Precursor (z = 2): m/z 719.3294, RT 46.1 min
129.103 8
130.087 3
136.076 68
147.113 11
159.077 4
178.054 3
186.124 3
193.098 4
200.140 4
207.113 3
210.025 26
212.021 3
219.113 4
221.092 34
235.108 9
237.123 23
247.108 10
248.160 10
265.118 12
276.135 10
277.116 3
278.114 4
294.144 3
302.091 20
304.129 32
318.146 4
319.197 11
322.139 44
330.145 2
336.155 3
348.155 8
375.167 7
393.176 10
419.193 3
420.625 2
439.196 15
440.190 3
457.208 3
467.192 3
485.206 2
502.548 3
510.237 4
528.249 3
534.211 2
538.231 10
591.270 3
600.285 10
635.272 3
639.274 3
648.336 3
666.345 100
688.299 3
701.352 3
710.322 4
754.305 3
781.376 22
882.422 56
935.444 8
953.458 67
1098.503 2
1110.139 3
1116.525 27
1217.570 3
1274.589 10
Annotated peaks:
147.113,y1
248.160,y2
319.197,y3
666.345,y6
781.376,y7
882.422,y8
953.458,y9
1116.525,y10
1217.570,y11
1274.589,y12
221.092,b2
322.139,b3
485.206,b4
129.103,y1-H2O
130.087,y1-NH3
648.336,y6-H2O
935.444,y9-H2O
1098.503,y10-H2O
600.285,y11-H2O^2
304.129,b3-H2O
467.192,b4-H2O
538.231,b5-H2O
639.274,b6-H2O
754.305,b7-H2O
193.098,a2
294.144,a3
457.208,a4
710.322,precursor-H2O^2
159.077,int. GT
207.113,int. YA-CO
235.108,int. YA
237.123,int. TY-CO
247.108,int. TY-H2O
265.118,int. TY
318.146,int. TYA-H2O
330.145,int. PSY-H2O
336.155,int. TYA
348.155,int. PSY
393.176,int. GTYA
419.193,int. PSYA
136.076,imm(Y)
Top candidate: YGTYATDPSYATK
Confidence in the match: very high
Protein's organism: Liquorilactobacillus hordei
Neutral mass: 1436.644 Da

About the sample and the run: Conditions of this sample: organism: Liquorilactobacillus hordei; strain: TMW 1.1822; material: whole culture cells; treatment: none (single culture); time: 10 hour; medium: water kefir medium. The proteins had been digested by trypsin. Spectra were recorded on Q Exactive HF using HCD fragmentation.